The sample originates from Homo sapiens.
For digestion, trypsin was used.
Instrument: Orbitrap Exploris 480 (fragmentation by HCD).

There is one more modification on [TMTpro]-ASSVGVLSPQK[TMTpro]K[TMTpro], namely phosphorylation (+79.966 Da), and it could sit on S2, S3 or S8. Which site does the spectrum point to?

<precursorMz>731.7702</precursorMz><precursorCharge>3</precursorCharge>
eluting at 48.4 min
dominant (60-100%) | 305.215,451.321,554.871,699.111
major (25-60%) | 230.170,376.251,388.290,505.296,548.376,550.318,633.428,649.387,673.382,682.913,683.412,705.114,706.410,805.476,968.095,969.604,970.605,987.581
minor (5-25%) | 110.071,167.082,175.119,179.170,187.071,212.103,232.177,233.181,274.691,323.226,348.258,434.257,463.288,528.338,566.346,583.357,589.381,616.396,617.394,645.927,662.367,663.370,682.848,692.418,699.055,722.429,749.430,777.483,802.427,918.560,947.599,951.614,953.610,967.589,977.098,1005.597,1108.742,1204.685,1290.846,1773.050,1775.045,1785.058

b3 at 550.318, b5 at 706.410 and b6 at 805.476 can be matched with the modification on S8, but not with it on S3. b3 at 550.318, b5 at 706.410 and b6 at 805.476 will fit S8 but will not fit S2. Result: site S8, [TMTpro]-ASSVGVLS[Phospho]PQK[TMTpro]K[TMTpro].

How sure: probable, 90%
Labelled peaks: y1 = 451.321, y4 = 1108.742, y4²⁺ = 554.871, b1 = 376.251, b2 = 463.288, b3 = 550.318, b4 = 649.387, b5 = 706.410, b6 = 805.476, b7 = 918.560, y5-H3PO4²⁺ = 589.381, y6-H3PO4 = 1290.846, y6-H3PO4²⁺ = 645.927, b8-H3PO4 = 987.581, a1 = 348.258, a6 = 777.483, p-H3PO4³⁺ = 699.111, cleaved tag = 305.215